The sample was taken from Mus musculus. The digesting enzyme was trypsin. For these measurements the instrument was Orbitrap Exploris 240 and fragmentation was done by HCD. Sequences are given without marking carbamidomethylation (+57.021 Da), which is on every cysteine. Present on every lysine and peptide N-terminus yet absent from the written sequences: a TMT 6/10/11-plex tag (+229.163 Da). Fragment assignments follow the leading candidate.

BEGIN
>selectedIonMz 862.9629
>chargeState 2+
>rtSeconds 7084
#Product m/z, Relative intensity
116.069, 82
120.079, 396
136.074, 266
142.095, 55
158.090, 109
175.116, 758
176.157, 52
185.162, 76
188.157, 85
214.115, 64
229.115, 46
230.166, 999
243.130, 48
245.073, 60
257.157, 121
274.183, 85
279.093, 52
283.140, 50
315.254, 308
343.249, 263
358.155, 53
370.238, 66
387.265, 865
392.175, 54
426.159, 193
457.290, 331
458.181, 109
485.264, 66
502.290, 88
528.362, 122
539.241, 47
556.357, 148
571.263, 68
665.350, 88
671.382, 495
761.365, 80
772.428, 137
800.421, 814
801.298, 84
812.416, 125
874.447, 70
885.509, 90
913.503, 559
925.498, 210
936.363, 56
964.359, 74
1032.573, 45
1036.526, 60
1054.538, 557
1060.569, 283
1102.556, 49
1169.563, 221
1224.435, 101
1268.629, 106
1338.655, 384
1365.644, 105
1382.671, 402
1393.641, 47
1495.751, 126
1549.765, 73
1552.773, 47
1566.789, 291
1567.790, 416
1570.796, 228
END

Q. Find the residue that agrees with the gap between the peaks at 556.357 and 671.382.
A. Spacing 115.025 -> asparagine (N) with deamidation, residue mass 115.027.

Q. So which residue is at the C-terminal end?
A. Arginine, i.e. R.

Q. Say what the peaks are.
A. y1 +R (175.116), y2 +V (274.183), y3 +L (387.265), y4 +D (502.290), y5 +Y (665.350), y6 +F (812.416), y7 +I (925.498), y8 +E (1054.538), y9 +N(+0.98) (1169.563), y10 +V (1268.629), y11 +N (1382.671), b1 +I (343.249), b2 +N (457.290), b3 +V (556.357), b4 +N(+0.98) (671.382), b5 +E (800.421), b6 +I (913.503), b7 +F (1060.569), b9 +YD (1338.655), y1-NH3 (158.090), y2-NH3 (257.157), y3-NH3 (370.238), y4-NH3 (485.264), y8-H2O (1036.526), y11-NH3 (1365.644), a1 (315.254), a3 (528.362), a5 (772.428), a6 (885.509), a7 (1032.573), int NV (214.115), int DL (229.115), int EI (243.130), int N(+0.98)E (245.073), int YD (279.093), int N(+0.98)EI (358.155), int YDL (392.175), int FYD (426.159), int NVN(+0.98)E (458.181), int IFYD (539.241), immonium F (120.079), immonium Y (136.074), intact tag (230.166)

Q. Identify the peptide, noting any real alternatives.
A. INVN(+0.98)EIFYDLVR 0.99

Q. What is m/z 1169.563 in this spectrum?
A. Ion y9 is the peak at m/z 1169.563: the last 9 residues (NEIFYDLVR), charge 1+.

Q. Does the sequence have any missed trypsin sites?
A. No.

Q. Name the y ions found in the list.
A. y1, y2, y3, y4, y5, y6, y7, y8, y9, y10 and y11.